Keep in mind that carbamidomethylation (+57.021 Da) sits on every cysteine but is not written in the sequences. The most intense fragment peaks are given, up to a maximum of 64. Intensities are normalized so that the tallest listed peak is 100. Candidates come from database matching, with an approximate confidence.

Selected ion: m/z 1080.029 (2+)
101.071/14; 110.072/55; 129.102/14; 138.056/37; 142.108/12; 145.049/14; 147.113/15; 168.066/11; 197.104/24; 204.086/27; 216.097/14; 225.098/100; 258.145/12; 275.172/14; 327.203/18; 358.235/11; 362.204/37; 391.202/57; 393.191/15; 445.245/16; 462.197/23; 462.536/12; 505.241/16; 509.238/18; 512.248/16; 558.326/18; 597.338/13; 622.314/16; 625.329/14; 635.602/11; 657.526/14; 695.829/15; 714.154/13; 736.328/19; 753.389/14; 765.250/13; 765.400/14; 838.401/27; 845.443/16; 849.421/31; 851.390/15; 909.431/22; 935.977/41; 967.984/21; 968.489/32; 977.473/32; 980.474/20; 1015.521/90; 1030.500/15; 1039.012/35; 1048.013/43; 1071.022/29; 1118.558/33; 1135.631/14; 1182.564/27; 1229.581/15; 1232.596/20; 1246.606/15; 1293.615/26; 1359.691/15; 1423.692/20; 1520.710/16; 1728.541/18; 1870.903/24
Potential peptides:
* HSPAGSQALQTTAASELM[Oxidation]SQK, 99%
Formula: C88H147N27O34S | Matched intensity: 52% | Cleavages seen: 13 of 20 | Observed mass: 2158.043 Da
Identified fragments: imm(Q) at 101.07; imm(H) at 110.07; y1-H2O at 129.10; y1 at 147.11; a2 at 197.10; int. SQ at 216.10; b2 at 225.10; y2-NH3 at 258.15; y2 at 275.17; y3 at 362.20; b4 at 393.19; y4 at 509.24; int. PAGSQA at 512.25; y5-CH4SO at 558.33; y5 at 622.31; b15-H2O²⁺ at 695.83; b8 at 736.33; y7 at 838.40; b9 at 849.42; y8 at 909.43; y19-CH4SO²⁺ at 935.98; y19²⁺ at 967.98; y19²⁺ 13C at 968.49; b10 at 977.47; y9 at 980.47; parent-H2O²⁺ at 1071.02; y11 at 1182.56; b13-H2O at 1232.60; y12-NH3 at 1293.62; y13 at 1423.69; b16-NH3 at 1520.71

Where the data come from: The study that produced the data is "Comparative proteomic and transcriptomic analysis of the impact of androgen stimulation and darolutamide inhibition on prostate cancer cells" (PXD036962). organism=Homo sapiens. Sample conditions: strain: VCaP; material: prostate cancer cell line. Protease for the digest: trypsin. Which instrument and fragmentation? Q Exactive Plus and HCD.